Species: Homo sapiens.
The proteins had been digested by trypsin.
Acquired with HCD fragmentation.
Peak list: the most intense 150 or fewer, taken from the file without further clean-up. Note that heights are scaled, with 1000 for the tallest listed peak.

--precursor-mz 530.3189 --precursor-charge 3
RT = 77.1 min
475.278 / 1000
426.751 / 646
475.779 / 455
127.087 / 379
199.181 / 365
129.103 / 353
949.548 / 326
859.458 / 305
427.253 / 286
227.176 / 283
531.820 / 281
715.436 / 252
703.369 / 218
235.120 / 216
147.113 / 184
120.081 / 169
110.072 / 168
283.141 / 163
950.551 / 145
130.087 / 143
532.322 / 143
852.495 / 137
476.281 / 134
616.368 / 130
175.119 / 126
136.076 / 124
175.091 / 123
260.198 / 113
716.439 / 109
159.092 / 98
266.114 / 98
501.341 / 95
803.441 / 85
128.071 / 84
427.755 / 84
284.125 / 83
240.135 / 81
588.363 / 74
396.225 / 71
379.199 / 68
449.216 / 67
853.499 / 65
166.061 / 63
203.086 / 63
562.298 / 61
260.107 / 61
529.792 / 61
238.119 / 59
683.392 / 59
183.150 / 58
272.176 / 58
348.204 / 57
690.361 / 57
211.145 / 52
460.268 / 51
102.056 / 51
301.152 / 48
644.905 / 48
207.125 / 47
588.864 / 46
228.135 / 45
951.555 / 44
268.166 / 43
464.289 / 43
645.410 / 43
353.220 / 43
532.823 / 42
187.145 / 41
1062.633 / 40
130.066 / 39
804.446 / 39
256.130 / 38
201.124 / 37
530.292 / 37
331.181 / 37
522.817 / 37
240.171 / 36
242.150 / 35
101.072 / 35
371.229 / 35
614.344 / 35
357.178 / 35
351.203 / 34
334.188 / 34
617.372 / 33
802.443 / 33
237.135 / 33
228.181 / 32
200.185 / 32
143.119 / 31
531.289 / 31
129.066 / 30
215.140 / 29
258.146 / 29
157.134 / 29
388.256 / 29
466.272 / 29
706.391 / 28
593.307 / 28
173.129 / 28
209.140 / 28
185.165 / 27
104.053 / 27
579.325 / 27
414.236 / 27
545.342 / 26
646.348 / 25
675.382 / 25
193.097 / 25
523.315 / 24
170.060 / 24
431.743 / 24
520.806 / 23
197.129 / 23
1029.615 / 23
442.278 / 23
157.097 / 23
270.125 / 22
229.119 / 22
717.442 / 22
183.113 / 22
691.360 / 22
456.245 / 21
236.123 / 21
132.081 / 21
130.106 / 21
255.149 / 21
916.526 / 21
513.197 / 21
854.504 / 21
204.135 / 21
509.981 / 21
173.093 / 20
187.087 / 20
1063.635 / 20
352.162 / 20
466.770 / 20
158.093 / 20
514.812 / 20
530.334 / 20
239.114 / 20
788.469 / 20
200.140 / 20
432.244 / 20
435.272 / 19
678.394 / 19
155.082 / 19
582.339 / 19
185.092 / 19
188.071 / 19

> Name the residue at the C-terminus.
Lysine (K)

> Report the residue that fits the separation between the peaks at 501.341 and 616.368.
The two peaks differ by 115.027; this matches aspartate (D), residue mass 115.027.

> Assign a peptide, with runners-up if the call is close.
[+43.0058]-EKLILPHVDIQLK (confidence 98%)

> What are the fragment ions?
147.113 y1
260.198 y2
388.256 y3
501.341 y4
616.368 y5
715.436 y6
852.495 y7
426.751 y7++
949.548 y8
475.278 y8++
1062.633 y9
588.363 y10++
644.905 y11++
301.152 b2
414.236 b3
129.103 y1-H2O
130.087 y1-NH3
371.229 y3-NH3
466.272 y8-H2O++
522.817 y9-H2O++
283.141 b2-H2O
284.125 b2-NH3
396.225 b3-H2O
183.150 internal-LP-CO
199.181 internal-LI-CO
201.124 internal-DI-CO
207.125 internal-PH-CO
209.140 internal-HV-CO
211.145 internal-LP
227.176 internal-LI
229.119 internal-DI
235.120 internal-PH
237.135 internal-HV
242.150 internal-IQ
334.188 internal-PHV
348.204 internal-LPH
352.162 internal-HVD
357.178 internal-DIQ
449.216 internal-PHVD
456.245 internal-VDIQ
562.298 internal-PHVDI
690.361 internal-PHVDIQ
101.072 imm Q
102.056 imm E
110.072 imm H
130.106 y1-H2O iso1
200.185 internal-LI-CO iso1
228.181 internal-LI iso1
236.123 internal-PH iso1
427.253 y7++ iso1
427.755 y7++ iso2
466.770 y8-H2O++ iso1
475.779 y8++ iso1
476.281 y8++ iso2
523.315 y9-H2O++ iso1
588.864 y10++ iso1
617.372 y5 iso1
645.410 y11++ iso1
691.360 internal-PHVDIQ iso1
716.439 y6 iso1
717.442 y6 iso2
853.499 y7 iso1
854.504 y7 iso2
950.551 y8 iso1
951.555 y8 iso2
1063.635 y9 iso1

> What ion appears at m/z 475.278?
Ion: y8++. m/z: 475.278. Corresponds to the last 8 residues (PHVDIQLK), charge 2+.

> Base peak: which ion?
m/z 475.278 represents y8++, namely the last 8 residues (PHVDIQLK), charge 2+.

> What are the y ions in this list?
y1, y2, y3, y4, y5, y6, y7, y8, y9, y10 and y11.